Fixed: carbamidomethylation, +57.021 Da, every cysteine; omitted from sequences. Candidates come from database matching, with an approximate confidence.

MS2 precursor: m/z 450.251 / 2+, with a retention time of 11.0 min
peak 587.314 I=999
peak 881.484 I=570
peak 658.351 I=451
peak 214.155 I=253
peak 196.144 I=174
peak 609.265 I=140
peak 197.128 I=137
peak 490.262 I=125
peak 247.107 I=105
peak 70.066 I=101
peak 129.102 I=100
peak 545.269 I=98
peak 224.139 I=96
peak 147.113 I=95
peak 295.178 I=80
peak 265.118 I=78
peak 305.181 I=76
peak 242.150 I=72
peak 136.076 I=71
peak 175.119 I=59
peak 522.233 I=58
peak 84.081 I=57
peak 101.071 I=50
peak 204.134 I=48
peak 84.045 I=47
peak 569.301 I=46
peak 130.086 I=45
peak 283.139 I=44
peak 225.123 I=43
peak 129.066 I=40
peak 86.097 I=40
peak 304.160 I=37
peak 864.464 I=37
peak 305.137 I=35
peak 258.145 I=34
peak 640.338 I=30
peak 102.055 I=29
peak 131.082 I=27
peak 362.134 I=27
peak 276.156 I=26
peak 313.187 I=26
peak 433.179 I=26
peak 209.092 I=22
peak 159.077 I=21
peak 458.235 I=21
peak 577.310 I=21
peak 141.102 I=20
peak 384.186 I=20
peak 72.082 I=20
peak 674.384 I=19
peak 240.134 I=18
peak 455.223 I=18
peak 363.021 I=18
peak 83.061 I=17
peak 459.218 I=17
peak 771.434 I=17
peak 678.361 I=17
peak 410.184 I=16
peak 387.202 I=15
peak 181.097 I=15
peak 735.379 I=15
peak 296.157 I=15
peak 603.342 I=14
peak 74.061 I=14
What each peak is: [(147.113, "y1 +K"), (204.134, "y2 +G"), (305.181, "y3 +T"), (490.262, "y5 +GQ"), (587.314, "y6 +P"), (658.351, "y7 +A"), (771.434, "y8 +I"), (242.150, "b2 +QI"), (313.187, "b3 +A"), (129.102, "y1-18"), (130.086, "y1-17"), (569.301, "y6-18"), (640.338, "y7-18"), (224.139, "b2-18"), (225.123, "b2-17"), (295.178, "b3-18"), (296.157, "b3-17"), (577.310, "b6-18"), (678.361, "b7-18"), (735.379, "b8-18"), (101.071, "a1"), (214.155, "a2"), (131.082, "internal TG-28"), (159.077, "internal TG"), (283.139, "internal PGQ"), (384.186, "internal PGQT"), (70.066, "imm. P"), (74.061, "imm. T"), (84.045, "imm. Q-17"), (84.081, "imm. K-17"), (86.097, "imm. L/I")]
Hits:
  QIAPGQTGK 99%
Molecular formula: C38H66N12O13
Intensity explained: 60%
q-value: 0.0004
Order taken from the database: G5-Q6

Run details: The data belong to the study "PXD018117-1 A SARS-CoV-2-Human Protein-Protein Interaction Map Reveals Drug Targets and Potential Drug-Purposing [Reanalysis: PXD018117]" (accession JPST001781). Affinity-purification mass spectrometry was used to map physical interactions between 26 SARS-CoV-2 proteins, used as baits, and human host proteins in cultured human cells, to find druggable host factors. Protein digestion was performed with trypsin. Instrument for these spectra: Q Exactive Plus.